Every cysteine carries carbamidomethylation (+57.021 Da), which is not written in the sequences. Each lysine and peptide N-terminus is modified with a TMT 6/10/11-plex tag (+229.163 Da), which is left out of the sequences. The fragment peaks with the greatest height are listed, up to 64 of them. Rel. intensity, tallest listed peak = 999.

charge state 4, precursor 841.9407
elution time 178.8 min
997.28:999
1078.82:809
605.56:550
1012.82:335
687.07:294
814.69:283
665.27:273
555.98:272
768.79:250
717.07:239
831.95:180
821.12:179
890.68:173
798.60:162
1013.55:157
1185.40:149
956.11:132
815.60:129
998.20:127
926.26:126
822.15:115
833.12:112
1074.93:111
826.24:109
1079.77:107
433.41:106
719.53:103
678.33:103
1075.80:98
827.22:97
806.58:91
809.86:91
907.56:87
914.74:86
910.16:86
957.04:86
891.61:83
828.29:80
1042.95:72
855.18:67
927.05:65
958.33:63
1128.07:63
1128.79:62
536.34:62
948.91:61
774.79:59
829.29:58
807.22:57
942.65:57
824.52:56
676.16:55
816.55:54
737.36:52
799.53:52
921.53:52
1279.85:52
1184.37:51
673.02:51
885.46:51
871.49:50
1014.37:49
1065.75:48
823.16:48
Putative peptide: GHTVLAGMNVYPPEFENIKEEYNVR
Chance of being right: 90%
Modifications: only the fixed ones
Calculated monoisotopic mass: 3363.7327 Da
Precursor error: +0.3 ppm
Intensity explained: 42%
Backbone bonds with an ion: 8 of 24
Protein match: Protein disulfide-isomerase A5 (Pdia5, Q5I0H9)
Protein's organism: Rattus norvegicus
Peak annotations: b(7)++ at 433.41, b(9)++ at 555.98, b(10)++ at 605.56, y(14)+++ at 665.27, b(11)++ at 687.07, b(5)-H2O+ or y(15)+++ at 719.53, b(5)+ at 737.36, y(21)+++ at 914.74, y(14)++ at 997.28, y(15)++ at 1078.82, y(16)++ at 1128.07, y(17)++ at 1185.40, y(8)+ at 1279.85

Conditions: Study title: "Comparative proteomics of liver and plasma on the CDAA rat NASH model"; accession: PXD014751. Source species: Rattus norvegicus. The sample: strain: Han Wistar (RjHan:WI); time: 12 weeks on diet; diet: CDAA and CSAA animals mixed in one TMT plex. Digestion of the proteins employed trypsin. Peptides were fragmented with CID and the spectra were recorded on Orbitrap Fusion Lumos. Low-resolution MS/MS; allow 0.5 m/z on fragment masses.